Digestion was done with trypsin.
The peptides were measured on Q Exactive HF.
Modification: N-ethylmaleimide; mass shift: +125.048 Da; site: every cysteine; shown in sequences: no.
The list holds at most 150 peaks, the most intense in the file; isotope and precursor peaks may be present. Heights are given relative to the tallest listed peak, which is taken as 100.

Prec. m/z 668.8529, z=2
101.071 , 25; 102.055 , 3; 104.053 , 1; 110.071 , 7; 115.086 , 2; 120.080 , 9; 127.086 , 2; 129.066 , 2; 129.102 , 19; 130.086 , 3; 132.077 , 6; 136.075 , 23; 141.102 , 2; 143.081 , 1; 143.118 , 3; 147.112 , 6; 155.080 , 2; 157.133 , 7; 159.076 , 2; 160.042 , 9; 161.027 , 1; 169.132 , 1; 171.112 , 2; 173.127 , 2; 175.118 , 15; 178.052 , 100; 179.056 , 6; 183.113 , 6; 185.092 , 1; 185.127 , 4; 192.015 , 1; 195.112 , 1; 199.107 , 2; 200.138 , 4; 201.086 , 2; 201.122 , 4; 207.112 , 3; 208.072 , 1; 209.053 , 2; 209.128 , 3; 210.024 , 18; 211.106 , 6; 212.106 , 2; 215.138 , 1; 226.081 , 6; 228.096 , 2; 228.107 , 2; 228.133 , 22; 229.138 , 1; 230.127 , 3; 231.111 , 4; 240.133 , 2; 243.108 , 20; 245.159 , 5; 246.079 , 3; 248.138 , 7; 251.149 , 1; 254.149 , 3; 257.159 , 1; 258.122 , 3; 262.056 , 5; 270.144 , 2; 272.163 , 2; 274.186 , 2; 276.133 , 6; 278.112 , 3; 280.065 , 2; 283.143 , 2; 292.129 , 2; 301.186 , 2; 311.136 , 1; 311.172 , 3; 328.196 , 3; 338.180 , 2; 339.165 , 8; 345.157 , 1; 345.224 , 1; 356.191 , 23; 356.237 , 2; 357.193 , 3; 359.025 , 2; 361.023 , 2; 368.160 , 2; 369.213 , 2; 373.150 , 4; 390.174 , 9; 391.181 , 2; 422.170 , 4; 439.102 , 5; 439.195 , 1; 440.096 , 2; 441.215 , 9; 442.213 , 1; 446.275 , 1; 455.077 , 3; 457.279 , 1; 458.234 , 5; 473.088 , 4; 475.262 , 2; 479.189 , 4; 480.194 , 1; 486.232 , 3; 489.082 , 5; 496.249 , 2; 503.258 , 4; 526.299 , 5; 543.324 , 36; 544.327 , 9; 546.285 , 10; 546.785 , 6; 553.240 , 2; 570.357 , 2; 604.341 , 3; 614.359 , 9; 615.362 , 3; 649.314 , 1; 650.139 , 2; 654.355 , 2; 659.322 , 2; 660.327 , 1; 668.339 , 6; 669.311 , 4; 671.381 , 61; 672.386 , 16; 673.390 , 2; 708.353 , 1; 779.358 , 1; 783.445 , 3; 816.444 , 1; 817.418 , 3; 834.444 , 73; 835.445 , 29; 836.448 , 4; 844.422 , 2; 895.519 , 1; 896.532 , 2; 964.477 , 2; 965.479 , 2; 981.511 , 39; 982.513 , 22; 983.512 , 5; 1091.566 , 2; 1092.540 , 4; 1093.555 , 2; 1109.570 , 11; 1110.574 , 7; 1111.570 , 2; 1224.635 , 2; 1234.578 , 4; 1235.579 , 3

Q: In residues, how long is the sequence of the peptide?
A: It has 12 residues.

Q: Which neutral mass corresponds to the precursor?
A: 1335.691 Da, found by subtracting 1.00728 from the m/z and multiplying the difference by 2.

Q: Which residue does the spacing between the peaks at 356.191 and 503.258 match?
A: The gap is 147.067, which matches phenylalanine (F), residue mass 147.068.

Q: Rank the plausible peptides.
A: INQFYGAPTAVR, 0.99

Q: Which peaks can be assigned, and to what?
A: 101.071 is Q immonium, 120.080 is F immonium, 129.066 is int. GA, 136.075 is Y immonium, 143.118 is int. AV-CO, 171.112 is int. AV, 175.118 is y_1, 199.107 is int. PT, 200.138 is a_2, 211.106 is b_2-NH3, 228.133 is b_2, 229.138 is b_2+i, 243.108 is int. NQ, 248.138 is int. QF-CO, 257.159 is y_2-NH3, 270.144 is int. APT, 274.186 is y_2, 276.133 is int. QF, 283.143 is int. FY-CO, 292.129 is int. YGA, 311.136 is int. FY, 328.196 is a_3, 338.180 is b_3-H2O, 339.165 is b_3-NH3, 345.224 is y_3, 356.191 is b_3, 357.193 is b_3+i, 368.160 is int. FYG, 369.213 is int. PTAV, 390.174 is int. NQF, 391.181 is int. NQF+i, 439.195 is int. QFY, 446.275 is y_4, 475.262 is a_4, 486.232 is b_4-NH3, 503.258 is b_4, 526.299 is y_5-NH3, 543.324 is y_5, 544.327 is y_5+i, 546.285 is y_10-H2O²⁺, 546.785 is y_10-H2O²⁺+i, 553.240 is int. NQFY, 614.359 is y_6, 615.362 is y_6+i, 654.355 is y_7-NH3, 671.381 is y_7, 672.386 is y_7+i, 673.390 is y_7+2i, 817.418 is y_8-NH3, 834.444 is y_8, 835.445 is y_8+i, 836.448 is y_8+2i, 964.477 is y_9-NH3, 981.511 is y_9, 982.513 is y_9+i, 983.512 is y_9+2i, 1091.566 is y_10-H2O, 1092.540 is y_10-NH3, 1109.570 is y_10, 1110.574 is y_10+i, 1111.570 is y_10+2i